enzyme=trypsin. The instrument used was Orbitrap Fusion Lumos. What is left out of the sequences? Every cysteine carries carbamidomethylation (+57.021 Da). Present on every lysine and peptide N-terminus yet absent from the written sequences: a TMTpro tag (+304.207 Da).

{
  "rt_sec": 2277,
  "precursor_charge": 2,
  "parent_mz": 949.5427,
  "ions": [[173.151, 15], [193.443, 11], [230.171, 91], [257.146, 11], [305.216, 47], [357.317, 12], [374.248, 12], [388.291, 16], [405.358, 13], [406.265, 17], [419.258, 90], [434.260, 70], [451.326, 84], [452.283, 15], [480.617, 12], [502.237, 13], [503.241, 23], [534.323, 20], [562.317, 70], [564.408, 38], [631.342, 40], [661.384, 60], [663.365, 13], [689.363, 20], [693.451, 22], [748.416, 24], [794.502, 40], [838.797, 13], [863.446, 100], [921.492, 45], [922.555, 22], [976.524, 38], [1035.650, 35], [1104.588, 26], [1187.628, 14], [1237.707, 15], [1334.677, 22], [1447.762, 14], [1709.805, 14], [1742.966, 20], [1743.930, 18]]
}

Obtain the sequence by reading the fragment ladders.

With a charge of 2+, the precursor at m/z 949.5427 amounts to 1897.071 Da as a neutral molecule.

Reading from the C-terminal end, the y series starts at water plus a proton (19.018):
y1 451.326: +432.308 = K(+304.21)
y2 564.408: +113.082 = L/I
y3 693.451: +129.043 = E
y4 794.502: +101.051 = T
y5 922.555: +128.053 = Q
y6 1035.650: +113.095 = L/I
y8 1237.707: +202.057 = a gap that may be D + S (this step gives no order)
How far from the last y ion to MH+? 660.37 = a gap, left open

b series | from N-terminus | start H+ (1.007):
b1 434.260: +433.253 = E with the terminal +304.21
b2 562.317: +128.057 = Q
b3 661.384: +99.067 = V
b4 748.416: +87.032 = S
b5 863.446: +115.030 = D
b6 976.524: +113.078 = L/I
b7 1104.588: +128.064 = Q
b9 1334.677: +230.089 = a gap that may be E + T, or M + V (this step gives no order)
b10 1447.762: +113.085 = L/I
What remains between the final b ion and the whole peptide (MH+, less water)? 432.31 = K(+304.21)

Peptide match EQVSDLQTELK; calc. mass 1897.065 Da. The ladders do not distinguish L from I.

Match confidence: 0.99
Explained peaks:
intact tag	305.216
a1	406.265
b1	434.260
y1	451.326
a2	534.323
b2	562.317
y2	564.408
b3	661.384
y3	693.451
b4	748.416
y4	794.502
b5	863.446
y5	922.555
b6	976.524
y6	1035.650
b7	1104.588
b8-H2O	1187.628
y8	1237.707
b9	1334.677
b10	1447.762